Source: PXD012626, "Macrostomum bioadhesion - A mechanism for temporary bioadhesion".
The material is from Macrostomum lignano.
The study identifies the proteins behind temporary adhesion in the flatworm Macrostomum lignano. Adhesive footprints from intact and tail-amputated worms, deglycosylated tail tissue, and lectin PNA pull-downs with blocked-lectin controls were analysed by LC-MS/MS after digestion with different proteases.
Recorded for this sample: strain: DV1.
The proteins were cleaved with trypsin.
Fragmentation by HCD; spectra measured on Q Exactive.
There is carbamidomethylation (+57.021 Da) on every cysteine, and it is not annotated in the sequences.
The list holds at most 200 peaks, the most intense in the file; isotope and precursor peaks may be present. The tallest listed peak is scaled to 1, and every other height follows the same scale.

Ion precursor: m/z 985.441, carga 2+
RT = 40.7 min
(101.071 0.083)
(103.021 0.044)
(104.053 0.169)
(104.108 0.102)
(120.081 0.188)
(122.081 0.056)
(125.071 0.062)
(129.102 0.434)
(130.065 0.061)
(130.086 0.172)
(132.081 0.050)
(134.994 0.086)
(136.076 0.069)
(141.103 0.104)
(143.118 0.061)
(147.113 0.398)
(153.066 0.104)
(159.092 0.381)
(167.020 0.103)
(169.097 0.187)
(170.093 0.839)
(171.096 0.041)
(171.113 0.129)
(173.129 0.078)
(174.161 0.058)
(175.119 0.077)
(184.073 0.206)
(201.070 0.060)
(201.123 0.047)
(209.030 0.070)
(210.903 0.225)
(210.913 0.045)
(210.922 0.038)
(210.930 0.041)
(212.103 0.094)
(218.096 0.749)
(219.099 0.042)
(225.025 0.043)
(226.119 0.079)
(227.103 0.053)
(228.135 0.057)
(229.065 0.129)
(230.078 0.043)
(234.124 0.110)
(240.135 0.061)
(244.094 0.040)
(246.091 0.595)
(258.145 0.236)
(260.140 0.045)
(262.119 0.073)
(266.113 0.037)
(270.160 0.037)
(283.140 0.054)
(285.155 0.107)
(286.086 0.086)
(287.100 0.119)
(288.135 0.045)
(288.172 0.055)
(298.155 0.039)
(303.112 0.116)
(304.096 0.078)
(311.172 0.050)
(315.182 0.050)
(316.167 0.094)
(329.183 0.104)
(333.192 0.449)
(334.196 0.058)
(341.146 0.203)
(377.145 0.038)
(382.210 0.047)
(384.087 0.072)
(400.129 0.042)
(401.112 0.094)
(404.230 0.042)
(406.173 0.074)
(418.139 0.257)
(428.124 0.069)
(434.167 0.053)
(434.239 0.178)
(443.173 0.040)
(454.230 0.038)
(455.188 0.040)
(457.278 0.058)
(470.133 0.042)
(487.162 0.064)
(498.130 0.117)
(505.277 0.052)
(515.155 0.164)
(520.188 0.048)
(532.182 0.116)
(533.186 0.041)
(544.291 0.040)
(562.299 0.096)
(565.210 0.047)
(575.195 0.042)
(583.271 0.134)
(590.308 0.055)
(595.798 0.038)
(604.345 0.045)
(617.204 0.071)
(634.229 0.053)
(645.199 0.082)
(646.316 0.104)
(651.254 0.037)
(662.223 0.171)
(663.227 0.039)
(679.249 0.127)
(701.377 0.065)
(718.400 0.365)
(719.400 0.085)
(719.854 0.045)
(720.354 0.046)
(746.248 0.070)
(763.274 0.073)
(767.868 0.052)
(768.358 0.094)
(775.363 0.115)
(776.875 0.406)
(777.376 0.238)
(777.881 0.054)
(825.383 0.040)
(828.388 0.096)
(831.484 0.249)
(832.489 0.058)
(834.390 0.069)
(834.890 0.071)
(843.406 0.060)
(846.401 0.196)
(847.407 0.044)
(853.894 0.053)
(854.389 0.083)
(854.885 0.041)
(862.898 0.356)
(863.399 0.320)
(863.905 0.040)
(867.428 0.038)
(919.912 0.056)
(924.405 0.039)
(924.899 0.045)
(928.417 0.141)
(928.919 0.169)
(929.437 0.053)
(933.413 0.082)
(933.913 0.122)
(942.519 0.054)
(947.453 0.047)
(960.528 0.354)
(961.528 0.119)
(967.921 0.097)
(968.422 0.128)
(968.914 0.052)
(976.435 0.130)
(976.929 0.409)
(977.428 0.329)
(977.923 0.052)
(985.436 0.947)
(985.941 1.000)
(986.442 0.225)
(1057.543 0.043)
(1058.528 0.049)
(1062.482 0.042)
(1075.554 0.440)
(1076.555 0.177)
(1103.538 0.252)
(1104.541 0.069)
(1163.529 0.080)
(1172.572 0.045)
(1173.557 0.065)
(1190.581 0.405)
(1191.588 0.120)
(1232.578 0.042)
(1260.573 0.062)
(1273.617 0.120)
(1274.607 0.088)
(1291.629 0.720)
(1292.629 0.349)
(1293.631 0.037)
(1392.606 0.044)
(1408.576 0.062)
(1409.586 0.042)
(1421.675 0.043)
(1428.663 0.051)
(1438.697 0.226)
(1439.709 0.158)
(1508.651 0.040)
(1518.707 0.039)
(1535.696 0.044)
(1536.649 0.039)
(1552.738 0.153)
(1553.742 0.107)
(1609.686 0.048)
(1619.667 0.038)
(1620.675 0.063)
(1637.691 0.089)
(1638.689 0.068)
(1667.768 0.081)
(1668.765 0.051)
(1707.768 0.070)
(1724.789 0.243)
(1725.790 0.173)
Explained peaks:
147.113  y1
333.192  y2
434.239  y3
562.299  y4
718.400  y5
831.484  y6
960.528  y7
1075.554  y8
1190.581  y9
595.798  y9++
1291.629  y10
646.316  y10++
1438.697  y11
719.854  y11++
1552.738  y12
776.875  y12++
1667.768  y13
834.390  y13++
1724.789  y14
862.898  y14++
928.417  y15++
246.091  b2
303.112  b3
418.139  b4
532.182  b5
679.249  b6
1408.576  b12
1536.649  b13
1637.691  b14
129.102  y1-H2O
130.086  y1-NH3
315.182  y2-H2O
316.167  y2-NH3
544.291  y4-H2O
701.377  y5-NH3
942.519  y7-H2O
1057.543  y8-H2O
1058.528  y8-NH3
1172.572  y9-H2O
1173.557  y9-NH3
1273.617  y10-H2O
1421.675  y11-NH3
767.868  y12-H2O++
768.358  y12-NH3++
825.383  y13-H2O++
1707.768  y14-NH3
853.894  y14-H2O++
854.389  y14-NH3++
919.912  y15-NH3++
229.065  b2-NH3
286.086  b3-NH3
400.129  b4-H2O
401.112  b4-NH3
515.155  b5-NH3
662.223  b6-NH3
763.274  b7-NH3
1619.667  b14-H2O
1620.675  b14-NH3
218.096  a2
651.254  a6
1508.651  a13
1609.686  a14
976.435  precursor-H2O++
976.929  precursor-NH3++
985.436  precursor++
230.078  int. DN
234.124  int. NF-CO
260.140  int. TW-CO
262.119  int. NF
287.100  int. GDN
288.135  int. TW
304.096  int. MGD
377.145  int. DNF
434.167  int. GDNF
101.071  imm. Q
104.053  imm. M
120.081  imm. F
159.092  imm. W
219.099  a2 iso1
334.196  y2 iso1
533.186  b5 iso1
663.227  b6-NH3 iso1
719.400  y5 iso1
720.354  y11++ iso1
777.376  y12++ iso1
777.881  y12++ iso2
832.489  y6 iso1
834.890  y13++ iso1
854.885  y14-NH3++ iso1
863.399  y14++ iso1
863.905  y14++ iso2
928.919  y15++ iso1
961.528  y7 iso1
977.428  precursor-NH3++ iso1
977.923  precursor-NH3++ iso2
985.941  precursor++ iso1
986.442  precursor++ iso2
1076.555  y8 iso1
1191.588  y9 iso1
1292.629  y10 iso1
1293.631  y10 iso2
1409.586  b12 iso1
1439.709  y11 iso1
1553.742  y12 iso1
1638.689  b14 iso1
1668.765  y13 iso1
1725.790  y14 iso1
Proposed peptides:
- NMGDNFTDDEIRQTWK [confident]
Theoretical neutral mass: 1968.8636 Da | Intensity explained: 69% | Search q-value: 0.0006 | Precursor neutral mass: 1968.867 Da | Residues whose order the peaks leave open: none